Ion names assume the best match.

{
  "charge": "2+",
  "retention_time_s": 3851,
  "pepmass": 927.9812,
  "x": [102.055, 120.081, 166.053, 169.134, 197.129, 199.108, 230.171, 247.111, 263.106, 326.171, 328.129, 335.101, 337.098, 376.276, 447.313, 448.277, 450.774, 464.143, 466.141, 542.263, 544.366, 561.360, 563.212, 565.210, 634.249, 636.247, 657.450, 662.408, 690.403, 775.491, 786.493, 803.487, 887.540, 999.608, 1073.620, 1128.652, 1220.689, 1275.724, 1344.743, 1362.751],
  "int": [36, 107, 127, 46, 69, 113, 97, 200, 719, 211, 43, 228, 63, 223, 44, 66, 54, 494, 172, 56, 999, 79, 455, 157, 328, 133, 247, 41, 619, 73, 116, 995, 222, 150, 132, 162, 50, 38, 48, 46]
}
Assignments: 166.053 is y1+ | 263.106 is y2+ | 448.277 is b2+ | 561.360 is b3+ | 690.403 is b4+ | 803.487 is b5+ | 999.608 is b7+ | 1128.652 is b8+ | 1275.724 is b9+ | 1362.751 is b10+ | 199.108 is y2-CH4SO+ | 1344.743 is b10-H2O+ | 662.408 is a4+ | 775.491 is a5+ | 326.171 is int(PVE) | 102.055 is Imm-E | 120.081 is Imm-F | 230.171 is intact tag
Peptide matches:
#1 [+229.1629]-FALEIPVEFSMVPM[+15.9949]: 95%
Molecular formula: C84[13C]4H136N15[15N]O23S2
Precursor error: -1.7 ppm
Matched intensity: 45%
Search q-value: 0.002
Observed mass: 1853.948 Da
Residues whose order the peaks leave open: F1-A2, P6-V7, M11-V12

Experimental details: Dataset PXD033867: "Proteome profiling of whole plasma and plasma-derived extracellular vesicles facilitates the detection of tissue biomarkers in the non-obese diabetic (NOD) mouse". Material from Mus musculus was analysed. Proteins were subjected to digestion with trypsin. These are HCD spectra acquired on Q Exactive HF.